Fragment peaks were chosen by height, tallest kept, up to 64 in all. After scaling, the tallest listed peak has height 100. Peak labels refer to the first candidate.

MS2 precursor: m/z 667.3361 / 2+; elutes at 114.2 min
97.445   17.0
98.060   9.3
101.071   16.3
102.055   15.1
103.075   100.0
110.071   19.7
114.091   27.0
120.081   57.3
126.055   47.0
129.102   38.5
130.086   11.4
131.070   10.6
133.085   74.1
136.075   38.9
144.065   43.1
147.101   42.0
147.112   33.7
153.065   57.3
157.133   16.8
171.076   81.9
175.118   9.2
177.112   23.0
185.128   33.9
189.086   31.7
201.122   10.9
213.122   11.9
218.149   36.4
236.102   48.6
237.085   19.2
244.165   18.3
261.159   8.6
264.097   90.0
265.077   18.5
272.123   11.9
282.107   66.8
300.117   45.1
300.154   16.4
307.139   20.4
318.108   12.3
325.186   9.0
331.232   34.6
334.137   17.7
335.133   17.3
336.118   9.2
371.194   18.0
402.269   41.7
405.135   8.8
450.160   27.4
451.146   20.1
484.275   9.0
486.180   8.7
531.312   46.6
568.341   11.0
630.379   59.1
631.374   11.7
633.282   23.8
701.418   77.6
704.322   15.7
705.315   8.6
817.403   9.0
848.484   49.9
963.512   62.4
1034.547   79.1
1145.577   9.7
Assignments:
101.071: immonium Q
102.055: immonium E
120.081: immonium F
129.102: y1-H2O
130.086: y1-NH3
144.065: a1
147.112: y1
201.122: y2-NH3
218.149: y2
272.123: a2
282.107: b2-H2O
300.117: b2
300.154: internal AVE
331.232: y3
334.137: internal ADF
371.194: internal AVEA
402.269: y4
486.180: b4
531.312: y5
630.379: y6
701.418: y7
848.484: y8
963.512: y9
1034.547: y10
1145.577: y11-NH3
Proposed peptides:
1) (+42.01)-EQADFAVEALAK | 85%
Modifications: acetylation on the N-terminus | Chemical formula: C59H92N14O21 | Calculated monoisotopic mass: 1332.6561 Da | Source protein: Myosin-10 (Myh10, Q61879) | Protein positions: 415-426 | Organism: Mus musculus | Neutral mass: 1332.658 Da

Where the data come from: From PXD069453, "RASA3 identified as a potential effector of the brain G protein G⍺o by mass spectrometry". Organism: Mus musculus. The sample: material: whole brain lysate immunoprecipitate; treatment: anti-Gαo IP, GDP; dose: 100 µM nucleotide; extract: gel plug in-gel tryptic digest. Digestion protease: trypsin. Mass spectrometer Q Exactive Plus, fragmentation HCD.